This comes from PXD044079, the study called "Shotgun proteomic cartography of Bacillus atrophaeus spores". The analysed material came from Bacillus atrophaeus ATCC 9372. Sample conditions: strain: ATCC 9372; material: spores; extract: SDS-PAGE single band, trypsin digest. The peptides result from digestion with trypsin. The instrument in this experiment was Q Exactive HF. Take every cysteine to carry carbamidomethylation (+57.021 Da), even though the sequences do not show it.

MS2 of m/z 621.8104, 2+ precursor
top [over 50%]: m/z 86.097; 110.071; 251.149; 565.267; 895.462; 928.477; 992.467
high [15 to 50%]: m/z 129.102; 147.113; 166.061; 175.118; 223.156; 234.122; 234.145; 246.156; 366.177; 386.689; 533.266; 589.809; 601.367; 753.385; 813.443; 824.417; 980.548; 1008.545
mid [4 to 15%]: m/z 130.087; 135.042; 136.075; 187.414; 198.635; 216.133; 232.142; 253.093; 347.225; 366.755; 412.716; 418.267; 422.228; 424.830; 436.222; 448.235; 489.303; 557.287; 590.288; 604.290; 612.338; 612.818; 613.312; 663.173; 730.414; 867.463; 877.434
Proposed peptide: IHDM[Oxidation]ELLEAR
Confidence: 99%
Formula: C52H87N15O18S; Mass error: -0.9 ppm; Matched intensity: 47%; Cleavages seen: 7 of 9; Protein: Asparagine--tRNA ligase (asnC, A0ABN3Z9H5); Location: 361-370; Species: Bacillus atrophaeus; Residues whose order the peaks leave open: L6-E8
Fragment annotation:
| m/z | ion |
|---|---|
| 86.097 | imm(L/I) |
| 110.071 | imm(H) |
| 175.118 | y1+ |
| 223.156 | a2+ |
| 246.156 | y2+ |
| 251.149 | b2+ |
| 366.177 | b3+ |
| 533.266 | y9-CH4SO++ |
| 565.267 | y9++ |
| 589.809 | p-CH4SO++ |
| 601.367 | y5+ |
| 730.414 | y6+ |
| 813.443 | y7-CH4SO+ |
| 877.434 | y7+ |
| 992.467 | y8+ |
Another precursor seems to contribute: RQPELEAALSK, charge 2, m/z 621.35; its peaks: y1+ 147.113, y2+ 234.145, y3+ 347.225, y4+ 418.267, y5+ 489.303, b6+ 753.385, b7+ 824.417, b8+ 895.462, b9+ 1008.545